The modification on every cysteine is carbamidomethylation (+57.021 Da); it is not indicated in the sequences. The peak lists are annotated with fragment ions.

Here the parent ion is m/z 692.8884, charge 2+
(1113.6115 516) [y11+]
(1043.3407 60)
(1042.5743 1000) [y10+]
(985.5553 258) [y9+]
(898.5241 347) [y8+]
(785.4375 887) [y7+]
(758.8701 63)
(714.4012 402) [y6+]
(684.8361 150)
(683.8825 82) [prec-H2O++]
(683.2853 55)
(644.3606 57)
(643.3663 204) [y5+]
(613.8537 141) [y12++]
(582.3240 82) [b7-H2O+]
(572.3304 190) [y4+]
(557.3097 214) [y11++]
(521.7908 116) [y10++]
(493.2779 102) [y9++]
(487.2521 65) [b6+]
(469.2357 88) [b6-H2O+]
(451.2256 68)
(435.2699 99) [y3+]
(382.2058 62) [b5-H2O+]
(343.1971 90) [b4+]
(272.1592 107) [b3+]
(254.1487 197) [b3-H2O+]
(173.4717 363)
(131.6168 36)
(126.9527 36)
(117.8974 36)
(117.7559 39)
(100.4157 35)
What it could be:
* ASIAGSIAAAHFIR (prob. 0.99)
PTMs: none
Formula: C62H101N19O17
Calculated monoisotopic mass: 1383.7623 Da
Matched intensity: 84%
Cleavages seen: 10 of 13
Protein match: Fructose-bisphosphate aldolase (SJAG_03373, B6K424)
Protein positions: 99-112
Species: Schizosaccharomyces japonicus
Observed mass: 1383.762 Da

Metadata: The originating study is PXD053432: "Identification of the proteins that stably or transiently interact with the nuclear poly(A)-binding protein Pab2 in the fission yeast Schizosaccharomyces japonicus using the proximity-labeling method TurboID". Sampled organism(s): Schizosaccharomyces japonicus. The study asks which proteins stably or transiently associate with the nuclear poly(A)-binding protein Pab2 in fission yeast Schizosaccharomyces japonicus, as part of work on Pab2's role in centromeric heterochromatin. Biotinylated proteins from a strain expressing Pab2-TurboID were compared with those from the untagged parental strain. Conditions of this sample: material: vegetative cells; genotype: Pab2-TurboID fusion; treatment: bait: Pab2-TurboID proximity labeling; extract: streptavidin enrichment of biotinylated proteins. Proteins were proteolysed with trypsin. The fragmentation method was HCD, and the measurements were made on Orbitrap Fusion.